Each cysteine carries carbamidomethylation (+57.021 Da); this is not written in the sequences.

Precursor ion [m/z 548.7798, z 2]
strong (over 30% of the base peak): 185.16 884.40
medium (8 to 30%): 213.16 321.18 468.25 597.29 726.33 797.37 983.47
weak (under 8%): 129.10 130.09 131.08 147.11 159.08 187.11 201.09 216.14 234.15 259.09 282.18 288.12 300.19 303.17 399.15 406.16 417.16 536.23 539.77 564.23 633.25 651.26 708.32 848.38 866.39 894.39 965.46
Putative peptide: LVSAEEFSSK (99%)
PTMs: none | Mass error: +0.2 ppm | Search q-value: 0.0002 | Neutral mass: 1095.545 Da | Order not shown by the fragments: none
Peak identities: y1-H2O at 129.10, y1-NH3 at 130.09, internal SA-CO at 131.08, y1 at 147.11, internal SA at 159.08, a2 at 185.16, internal VS at 187.11, internal AE at 201.09, b2 at 213.16, y2-H2O at 216.14, y2 at 234.15, internal EE at 259.09, b3-H2O at 282.18, internal SAE at 288.12, b3 at 300.19, y3-H2O at 303.17, y3 at 321.18, internal EEF at 406.16, internal SAEE at 417.16, y4 at 468.25, prec-H2O^2+ at 539.77, y5 at 597.29, y6-H2O at 708.32, y6 at 726.33, y7 at 797.37, y8-H2O at 866.39, y8 at 884.40, y9-H2O at 965.46, y9 at 983.47

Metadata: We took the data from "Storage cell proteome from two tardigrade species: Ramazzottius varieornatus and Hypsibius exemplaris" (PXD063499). Organisms in this study: Ramazzottius varieornatus and Hypsibius exemplaris. Conditions of this sample: material: storage cells; treatment: starved 48 h. Digestion: trypsin. Note that the data were acquired on Orbitrap Exploris 480 with HCD fragmentation.